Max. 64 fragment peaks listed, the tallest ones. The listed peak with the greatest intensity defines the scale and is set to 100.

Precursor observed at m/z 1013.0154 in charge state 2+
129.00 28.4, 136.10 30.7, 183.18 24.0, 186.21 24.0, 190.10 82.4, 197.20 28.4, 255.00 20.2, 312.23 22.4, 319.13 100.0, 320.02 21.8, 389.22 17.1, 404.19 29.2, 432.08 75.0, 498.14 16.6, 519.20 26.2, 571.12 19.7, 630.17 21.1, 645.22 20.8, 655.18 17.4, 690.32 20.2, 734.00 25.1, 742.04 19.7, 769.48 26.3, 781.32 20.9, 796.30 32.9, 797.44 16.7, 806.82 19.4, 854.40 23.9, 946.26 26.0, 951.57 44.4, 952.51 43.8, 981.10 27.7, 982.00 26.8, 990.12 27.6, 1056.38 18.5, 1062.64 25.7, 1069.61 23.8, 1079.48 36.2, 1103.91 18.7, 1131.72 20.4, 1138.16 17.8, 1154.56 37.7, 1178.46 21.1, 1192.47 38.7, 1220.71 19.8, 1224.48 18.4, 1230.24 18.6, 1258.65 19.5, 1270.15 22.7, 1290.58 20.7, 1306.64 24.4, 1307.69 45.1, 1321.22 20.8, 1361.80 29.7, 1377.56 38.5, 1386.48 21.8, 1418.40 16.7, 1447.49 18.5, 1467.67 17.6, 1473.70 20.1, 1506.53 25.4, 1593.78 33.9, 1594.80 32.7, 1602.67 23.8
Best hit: [Acetyl]-M[Oxidation]ELSEANLQGLTEYLKK (99%)
Calculated mass: 2024.0136 Da | Error: +1.3 ppm | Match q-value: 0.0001 | Protein match: Exportin-2 (cse1l.S, A0A1L8ELC5) | Measured neutral mass: 2024.016 Da
Fragment assignments: 781.32 is y6; 951.57 is y8 +GL; 1079.48 is y9 +Q; 1192.47 is y10 +L; 1306.64 is y11 +N; 1377.56 is y12 +A; 1506.53 is y13 +E; 1593.78 is y14 +S; 190.10 is b1 +[Acetyl]-M[Oxidation]; 319.13 is b2 +E; 432.08 is b3 +L; 519.20 is b4 +S; 946.26 is b8; 129.00 is y1-18; 630.17 is b5-18; 1056.38 is b9-18; 404.19 is a3; 136.10 is imm. Y; 1594.80 is y14 M+1

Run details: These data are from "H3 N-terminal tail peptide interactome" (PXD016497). The biological material was derived from Xenopus laevis. Recorded for this sample: material: egg extract; extract: biotinylated H3.3 N-terminal tail peptide pull-down, streptavidin beads. The sample was digested using trypsin. Data were collected with HCD fragmentation on Orbitrap Fusion. Fragment masses are of low resolution, good to about 0.5 m/z.